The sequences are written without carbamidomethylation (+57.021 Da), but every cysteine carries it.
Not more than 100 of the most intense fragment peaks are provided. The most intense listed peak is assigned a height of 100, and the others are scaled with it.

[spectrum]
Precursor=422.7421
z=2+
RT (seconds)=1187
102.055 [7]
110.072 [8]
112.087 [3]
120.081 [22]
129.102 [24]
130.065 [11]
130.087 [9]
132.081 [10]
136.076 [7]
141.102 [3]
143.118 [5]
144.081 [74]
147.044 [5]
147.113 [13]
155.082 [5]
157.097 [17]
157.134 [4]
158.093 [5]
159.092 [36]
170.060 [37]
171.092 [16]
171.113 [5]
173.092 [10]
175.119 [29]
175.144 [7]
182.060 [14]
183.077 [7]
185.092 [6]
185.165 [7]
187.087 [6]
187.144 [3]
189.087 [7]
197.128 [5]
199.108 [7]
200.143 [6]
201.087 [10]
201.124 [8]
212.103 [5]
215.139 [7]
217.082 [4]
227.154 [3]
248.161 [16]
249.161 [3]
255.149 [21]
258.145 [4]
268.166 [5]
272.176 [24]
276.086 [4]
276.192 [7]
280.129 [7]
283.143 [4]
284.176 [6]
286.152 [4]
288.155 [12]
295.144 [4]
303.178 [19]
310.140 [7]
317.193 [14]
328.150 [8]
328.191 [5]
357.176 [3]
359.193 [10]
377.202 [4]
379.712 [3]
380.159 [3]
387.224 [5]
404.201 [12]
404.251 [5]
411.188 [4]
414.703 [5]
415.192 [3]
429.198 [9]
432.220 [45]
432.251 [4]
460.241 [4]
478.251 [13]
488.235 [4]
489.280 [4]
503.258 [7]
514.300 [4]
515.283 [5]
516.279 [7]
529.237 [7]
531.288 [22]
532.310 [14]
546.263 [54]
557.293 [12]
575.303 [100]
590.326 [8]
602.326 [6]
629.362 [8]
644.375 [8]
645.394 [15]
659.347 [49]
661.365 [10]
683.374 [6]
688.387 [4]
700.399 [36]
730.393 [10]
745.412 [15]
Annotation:
  147.11 y1
  248.16 y2
  377.20 y3
  478.25 y4
  575.30 y5
  288.16 y5++
  688.39 y6
  745.41 y7
  157.10 b2
  130.09 y1-NH3
  359.19 y3-H2O
  460.24 y4-H2O
  557.29 y5-H2O
  129.10 a2
  268.17 int. GIP
  310.14 int. PTE-H2O
  328.15 int. PTE
  429.20 int. PTET
  102.06 immonium E
Suggested sequence: VGIPTETK [0.99]
Precursor mass error: -0.6 ppm
Cleavages seen: 7 of 7
Protein match: Alanine dehydrogenase (ald, P9WQB1)
Protein positions: 3-10
Organism: Mycobacterium tuberculosis
Order not shown by the fragments: none

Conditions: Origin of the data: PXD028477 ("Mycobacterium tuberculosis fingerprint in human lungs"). The study covers Homo sapiens and Mycobacterium tuberculosis H37Rv. Sample conditions: material: exhaled breath condensate; extract: total protein, trypsin digest. Proteins were proteolysed with trypsin. Instrument of acquisition: Q Exactive HF-X.